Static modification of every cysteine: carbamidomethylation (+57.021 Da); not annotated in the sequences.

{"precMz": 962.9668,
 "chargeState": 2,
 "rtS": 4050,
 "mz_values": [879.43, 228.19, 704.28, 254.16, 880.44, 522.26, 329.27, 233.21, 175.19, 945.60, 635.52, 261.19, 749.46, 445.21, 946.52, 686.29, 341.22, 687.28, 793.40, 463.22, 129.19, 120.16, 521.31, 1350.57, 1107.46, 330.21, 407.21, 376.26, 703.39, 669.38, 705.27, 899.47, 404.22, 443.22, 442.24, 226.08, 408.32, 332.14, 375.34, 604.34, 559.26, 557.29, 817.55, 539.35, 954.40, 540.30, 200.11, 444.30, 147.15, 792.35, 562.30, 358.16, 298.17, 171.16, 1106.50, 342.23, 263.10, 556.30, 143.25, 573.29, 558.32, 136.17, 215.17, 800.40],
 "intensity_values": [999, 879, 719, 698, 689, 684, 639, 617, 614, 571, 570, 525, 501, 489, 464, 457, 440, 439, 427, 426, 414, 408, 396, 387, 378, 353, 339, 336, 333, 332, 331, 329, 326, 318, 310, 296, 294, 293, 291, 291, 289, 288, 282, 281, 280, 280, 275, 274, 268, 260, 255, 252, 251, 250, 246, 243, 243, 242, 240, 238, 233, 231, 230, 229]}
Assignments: y1 +R at 175.19, y3 +ND at 404.22, y5 +SI at 604.34, y7 +ST at 792.35, y8 +S at 879.43, y10 +NI at 1106.50, b2 +LF at 261.19, b3 +D at 376.26, b4 +S at 463.22, b3-H2O at 358.16, b4-H2O at 445.21, a2 at 233.21, Imm-F at 120.16, y8 13C at 880.44
Putative peptide: LFDSINENISSTSINDR
P(correct): 99%
Modified residues: none; Chemical formula: C80H129N23O32; Explained intensity: 26%; Bond coverage: 9 of 16; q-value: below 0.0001; Neutral mass: 1923.919 Da; Order not fixed by the main ion series: L1-F2, I5-E7, N8-I9, S11-T12, S13-I14, N15-D16

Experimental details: Conditions of this sample: organism: Salmonella enterica serovar Typhimurium; material: cells; medium: M9CA medium with glucose. Digestion enzyme: trypsin. Measurements were performed with Orbitrap Fusion Lumos as the instrument. MS2 resolution: low (0.5 m/z tolerance).